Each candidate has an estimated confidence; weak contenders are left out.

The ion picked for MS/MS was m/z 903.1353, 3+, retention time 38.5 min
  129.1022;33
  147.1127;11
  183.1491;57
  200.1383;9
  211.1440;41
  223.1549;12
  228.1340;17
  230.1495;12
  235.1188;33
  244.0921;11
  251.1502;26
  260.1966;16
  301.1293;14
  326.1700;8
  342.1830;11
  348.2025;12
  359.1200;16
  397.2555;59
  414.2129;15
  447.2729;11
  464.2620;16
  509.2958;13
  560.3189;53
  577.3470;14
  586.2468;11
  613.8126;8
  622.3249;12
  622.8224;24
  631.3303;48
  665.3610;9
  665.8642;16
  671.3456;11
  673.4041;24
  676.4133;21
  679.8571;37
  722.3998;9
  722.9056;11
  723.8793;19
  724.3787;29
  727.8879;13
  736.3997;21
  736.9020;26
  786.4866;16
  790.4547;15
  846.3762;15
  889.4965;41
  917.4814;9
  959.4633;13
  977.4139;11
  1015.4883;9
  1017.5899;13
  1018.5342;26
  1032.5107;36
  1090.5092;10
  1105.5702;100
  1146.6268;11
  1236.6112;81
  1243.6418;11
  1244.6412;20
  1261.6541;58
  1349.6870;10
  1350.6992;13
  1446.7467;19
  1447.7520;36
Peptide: KTPHLVNLNEDPLMSECLLYHIK, almost certain
Modified residues: none; Theoretical neutral mass: 2706.3873 Da; Bond coverage: 19 of 22
Peak assignments: 1105.5702 (y9), 1236.6112 (y10), 397.2555 (y3), 1261.6541 (b11), 183.1491 (PL-CO internal), 560.3189 (y4), 631.3303 (b11^2+), 889.4965 (y7), 211.1440 (PL internal), 679.8571 (b12^2+), 235.1188 (PH internal), 129.1022 (y1-H2O), 724.3787 (y12^2+ iso1), 251.1502 (HL internal), 1018.5342 (y8), 736.9020 (b13^2+ iso1), 673.4041 (y5), 622.8224 (b11-NH3^2+), 676.4133 (b6), 736.3997 (b13^2+), 723.8793 (y12^2+), 1446.7467 (y12), 228.1340 (NL internal), 464.2620 (b4), 786.4866 (y6), 260.1966 (y2), 359.1200 (NED internal), 790.4547 (b7), 414.2129 (LYH internal), 301.1293 (YH internal), 577.3470 (b5), 1017.5899 (b9), 727.8879 (b13-NH3^2+), 509.2958 (b9^2+), 1350.6992 (y11 iso1), 223.1549 (HL-CO internal), 348.2025 (PHL internal), 622.3249 (b11-H2O^2+), 230.1495 (b2), 1146.6268 (b10), 1243.6418 (b11-H2O), 671.3456 (b12-NH3^2+), 147.1127 (y1), 244.0921 (NE internal), 342.1830 (PLM internal), 447.2729 (PHLV internal), 1349.6870 (y11), 200.1383 (NL-CO internal), 326.1700 (DPL internal)

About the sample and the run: Organism of origin: Homo sapiens. Sample conditions: material: purified recombinant KIF1C-GFP; treatment: none (KIF1C alone); salt: 500 mM NaCl. Digestion protease: trypsin. The instrument in this experiment was Orbitrap Fusion.